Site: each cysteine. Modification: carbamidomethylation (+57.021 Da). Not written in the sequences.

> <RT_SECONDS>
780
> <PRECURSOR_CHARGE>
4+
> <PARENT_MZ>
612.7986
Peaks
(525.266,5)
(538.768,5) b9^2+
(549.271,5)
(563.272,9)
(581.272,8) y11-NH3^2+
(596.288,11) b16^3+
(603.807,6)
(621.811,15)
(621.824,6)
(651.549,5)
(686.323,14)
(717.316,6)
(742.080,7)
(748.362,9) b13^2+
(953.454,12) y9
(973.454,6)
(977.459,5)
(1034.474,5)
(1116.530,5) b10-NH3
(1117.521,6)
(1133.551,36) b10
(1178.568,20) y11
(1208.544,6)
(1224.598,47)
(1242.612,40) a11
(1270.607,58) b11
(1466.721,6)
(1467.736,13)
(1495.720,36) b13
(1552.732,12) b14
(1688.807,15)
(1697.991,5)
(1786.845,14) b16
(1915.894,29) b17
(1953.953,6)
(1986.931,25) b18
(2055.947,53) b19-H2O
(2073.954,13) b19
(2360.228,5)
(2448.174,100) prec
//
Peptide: RRPPYGGYEGHPQGYAEASVEK [90%]
Chemical formula: C108H158N32O34 | Matched intensity: 70% | Cleavages seen: 9 of 21 | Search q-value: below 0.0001 | Protein: Tensin-2 (Tns2, Q8CGB6) | Position in protein: 619-640 | Neutral mass: 2447.165 Da | Order taken from the database: R1-E9, P12-Q13, Y15-A16, V20-K22

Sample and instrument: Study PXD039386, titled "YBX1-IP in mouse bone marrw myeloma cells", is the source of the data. Organism of origin: Mus musculus. Conditions of this sample: material: bone marrow myeloma cells; treatment: immunoprecipitation with anti-YBX1 antibody; extract: YBX1 immunoprecipitate, in-gel trypsin digest. The peptides come from proteins digested with trypsin. The measurements used Q Exactive HF as the mass spectrometer and CID for fragmentation.